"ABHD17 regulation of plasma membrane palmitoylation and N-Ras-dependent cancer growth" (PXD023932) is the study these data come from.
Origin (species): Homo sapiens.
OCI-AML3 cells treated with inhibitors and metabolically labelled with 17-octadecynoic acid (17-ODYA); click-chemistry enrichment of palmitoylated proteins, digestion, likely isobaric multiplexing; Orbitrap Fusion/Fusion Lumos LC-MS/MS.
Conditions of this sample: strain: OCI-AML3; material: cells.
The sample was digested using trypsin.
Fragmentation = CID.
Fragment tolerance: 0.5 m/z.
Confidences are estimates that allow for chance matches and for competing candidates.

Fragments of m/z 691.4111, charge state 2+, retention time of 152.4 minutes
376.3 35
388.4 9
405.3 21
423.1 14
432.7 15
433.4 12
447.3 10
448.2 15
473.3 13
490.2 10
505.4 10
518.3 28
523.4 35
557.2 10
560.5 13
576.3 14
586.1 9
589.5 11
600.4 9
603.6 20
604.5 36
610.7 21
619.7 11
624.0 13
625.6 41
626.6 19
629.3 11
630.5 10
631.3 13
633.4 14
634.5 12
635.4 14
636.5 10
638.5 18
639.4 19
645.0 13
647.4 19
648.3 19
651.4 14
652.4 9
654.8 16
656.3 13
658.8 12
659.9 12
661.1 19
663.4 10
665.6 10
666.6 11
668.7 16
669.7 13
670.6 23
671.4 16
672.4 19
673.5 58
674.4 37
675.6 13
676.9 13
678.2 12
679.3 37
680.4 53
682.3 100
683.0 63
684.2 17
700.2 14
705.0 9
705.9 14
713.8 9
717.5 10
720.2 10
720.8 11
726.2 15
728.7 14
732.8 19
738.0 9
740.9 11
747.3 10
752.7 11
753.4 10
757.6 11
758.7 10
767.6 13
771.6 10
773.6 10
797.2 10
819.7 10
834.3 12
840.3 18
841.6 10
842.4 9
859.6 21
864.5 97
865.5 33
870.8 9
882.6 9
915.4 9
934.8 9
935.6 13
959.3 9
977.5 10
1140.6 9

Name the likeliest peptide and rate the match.
QLYLPMLFK[TMT6plex]
Estimated confidence: 99%
Alternatives: none found

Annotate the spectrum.
mz,ion
376.3,y1
405.3,b3
505.4,y2-H2O
518.3,b4
523.4,y2
636.5,y3
682.3,prec-H2O++
767.6,y4
864.5,y5
865.5,y5 isotope
977.5,y6